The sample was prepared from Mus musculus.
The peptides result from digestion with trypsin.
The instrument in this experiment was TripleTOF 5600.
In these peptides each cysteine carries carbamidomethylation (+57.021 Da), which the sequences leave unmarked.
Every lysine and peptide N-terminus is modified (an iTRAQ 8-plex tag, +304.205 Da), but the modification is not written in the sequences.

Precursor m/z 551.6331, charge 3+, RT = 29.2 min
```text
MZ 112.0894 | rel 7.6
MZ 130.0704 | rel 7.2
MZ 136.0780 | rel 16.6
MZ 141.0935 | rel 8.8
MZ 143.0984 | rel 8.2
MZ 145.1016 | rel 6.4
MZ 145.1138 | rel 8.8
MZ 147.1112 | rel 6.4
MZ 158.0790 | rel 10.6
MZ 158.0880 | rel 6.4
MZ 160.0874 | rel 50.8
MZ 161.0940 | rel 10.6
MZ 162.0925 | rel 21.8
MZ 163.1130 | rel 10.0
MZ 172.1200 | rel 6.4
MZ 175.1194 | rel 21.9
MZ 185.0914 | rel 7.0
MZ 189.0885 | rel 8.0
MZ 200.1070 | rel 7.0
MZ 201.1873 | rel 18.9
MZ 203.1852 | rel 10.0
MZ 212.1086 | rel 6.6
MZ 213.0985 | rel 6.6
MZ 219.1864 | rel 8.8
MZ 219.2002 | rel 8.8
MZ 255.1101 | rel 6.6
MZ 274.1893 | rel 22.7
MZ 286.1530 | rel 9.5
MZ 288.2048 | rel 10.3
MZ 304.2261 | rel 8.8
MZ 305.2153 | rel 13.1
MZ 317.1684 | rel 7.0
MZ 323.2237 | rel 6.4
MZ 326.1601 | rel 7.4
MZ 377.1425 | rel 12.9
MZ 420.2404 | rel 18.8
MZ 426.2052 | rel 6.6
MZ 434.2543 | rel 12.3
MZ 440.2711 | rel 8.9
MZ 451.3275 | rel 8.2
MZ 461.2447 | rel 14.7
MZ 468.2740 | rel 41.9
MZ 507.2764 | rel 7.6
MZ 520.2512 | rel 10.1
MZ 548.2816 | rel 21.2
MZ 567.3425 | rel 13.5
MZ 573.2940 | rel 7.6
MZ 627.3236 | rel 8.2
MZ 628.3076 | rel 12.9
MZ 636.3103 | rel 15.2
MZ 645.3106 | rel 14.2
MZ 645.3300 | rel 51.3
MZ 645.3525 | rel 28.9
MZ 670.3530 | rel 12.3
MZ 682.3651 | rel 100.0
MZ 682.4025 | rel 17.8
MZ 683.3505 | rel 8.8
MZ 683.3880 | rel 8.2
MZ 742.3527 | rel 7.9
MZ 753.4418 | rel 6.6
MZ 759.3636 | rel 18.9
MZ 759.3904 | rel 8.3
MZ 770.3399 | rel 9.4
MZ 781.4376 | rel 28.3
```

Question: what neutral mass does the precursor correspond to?
Taking the proton mass 1.00728 off the m/z and then multiplying by 3 gives 1651.877 Da.

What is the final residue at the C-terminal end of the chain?
R, that is, arginine.

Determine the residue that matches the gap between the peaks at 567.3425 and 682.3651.
A difference of 115.0226 is observed; it matches aspartate (D), residue mass 115.0269.

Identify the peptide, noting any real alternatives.
YVDVLNPSGTQR (near certain, 99%)

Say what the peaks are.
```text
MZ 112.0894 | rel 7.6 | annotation ?
MZ 130.0704 | rel 7.2 | annotation ?
MZ 136.0780 | rel 16.6 | annotation ?
MZ 141.0935 | rel 8.8 | annotation ?
MZ 143.0984 | rel 8.2 | annotation ?
MZ 145.1016 | rel 6.4 | annotation ?
MZ 145.1138 | rel 8.8 | annotation ?
MZ 147.1112 | rel 6.4 | annotation ?
MZ 158.0790 | rel 10.6 | annotation ?
MZ 158.0880 | rel 6.4 | annotation ?
MZ 160.0874 | rel 50.8 | annotation ?
MZ 161.0940 | rel 10.6 | annotation ?
MZ 162.0925 | rel 21.8 | annotation ?
MZ 163.1130 | rel 10.0 | annotation ?
MZ 172.1200 | rel 6.4 | annotation ?
MZ 175.1194 | rel 21.9 | annotation y1
MZ 185.0914 | rel 7.0 | annotation ?
MZ 189.0885 | rel 8.0 | annotation ?
MZ 200.1070 | rel 7.0 | annotation ?
MZ 201.1873 | rel 18.9 | annotation ?
MZ 203.1852 | rel 10.0 | annotation ?
MZ 212.1086 | rel 6.6 | annotation ?
MZ 213.0985 | rel 6.6 | annotation ?
MZ 219.1864 | rel 8.8 | annotation ?
MZ 219.2002 | rel 8.8 | annotation ?
MZ 255.1101 | rel 6.6 | annotation ?
MZ 274.1893 | rel 22.7 | annotation ?
MZ 286.1530 | rel 9.5 | annotation y2-NH3
MZ 288.2048 | rel 10.3 | annotation ?
MZ 304.2261 | rel 8.8 | annotation ?
MZ 305.2153 | rel 13.1 | annotation ?
MZ 317.1684 | rel 7.0 | annotation ?
MZ 323.2237 | rel 6.4 | annotation ?
MZ 326.1601 | rel 7.4 | annotation ?
MZ 377.1425 | rel 12.9 | annotation ?
MZ 420.2404 | rel 18.8 | annotation ?
MZ 426.2052 | rel 6.6 | annotation ?
MZ 434.2543 | rel 12.3 | annotation ?
MZ 440.2711 | rel 8.9 | annotation ?
MZ 451.3275 | rel 8.2 | annotation ?
MZ 461.2447 | rel 14.7 | annotation y4
MZ 468.2740 | rel 41.9 | annotation b1
MZ 507.2764 | rel 7.6 | annotation ?
MZ 520.2512 | rel 10.1 | annotation ?
MZ 548.2816 | rel 21.2 | annotation y5
MZ 567.3425 | rel 13.5 | annotation b2
MZ 573.2940 | rel 7.6 | annotation ?
MZ 627.3236 | rel 8.2 | annotation y6-H2O
MZ 628.3076 | rel 12.9 | annotation y6-NH3
MZ 636.3103 | rel 15.2 | annotation ?
MZ 645.3106 | rel 14.2 | annotation ?
MZ 645.3300 | rel 51.3 | annotation y6
MZ 645.3525 | rel 28.9 | annotation ?
MZ 670.3530 | rel 12.3 | annotation ?
MZ 682.3651 | rel 100.0 | annotation b3
MZ 682.4025 | rel 17.8 | annotation ?
MZ 683.3505 | rel 8.8 | annotation ?
MZ 683.3880 | rel 8.2 | annotation ?
MZ 742.3527 | rel 7.9 | annotation y7-NH3
MZ 753.4418 | rel 6.6 | annotation a4
MZ 759.3636 | rel 18.9 | annotation ?
MZ 759.3904 | rel 8.3 | annotation ?
MZ 770.3399 | rel 9.4 | annotation ?
MZ 781.4376 | rel 28.3 | annotation b4
```